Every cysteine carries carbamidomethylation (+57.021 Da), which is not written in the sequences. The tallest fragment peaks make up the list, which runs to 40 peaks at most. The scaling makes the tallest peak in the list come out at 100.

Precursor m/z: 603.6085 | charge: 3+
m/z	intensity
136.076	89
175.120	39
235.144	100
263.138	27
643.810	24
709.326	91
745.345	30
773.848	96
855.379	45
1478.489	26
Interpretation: VYEMCGHNVSETARR 0.90
Modifications: only the fixed ones | Formula: C73H117N25O25S2 | Theoretical neutral mass: 1807.8094 Da | Matched intensity: 90% | Cleavages seen: 5 of 14 | Organism: Caulobacter vibrioides | Precursor neutral mass: 1807.804 Da
Fragment annotation: 136.076 is imm(Y), 175.120 is y1, 235.144 is a2, 263.138 is b2, 643.810 is y11²⁺, 709.326 is y12²⁺, 773.848 is y13²⁺, 855.379 is y14²⁺

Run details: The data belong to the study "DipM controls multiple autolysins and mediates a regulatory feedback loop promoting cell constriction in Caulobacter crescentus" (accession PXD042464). Sample source (organism): Caulobacter vibrioides. Sample conditions: strain: NA1000 derivative; material: cells; extract: anti-FLAG co-immunoprecipitation after formaldehyde crosslinking. Enzyme: trypsin. Spectra were acquired by HCD fragmentation; the instrument was Q Exactive Plus.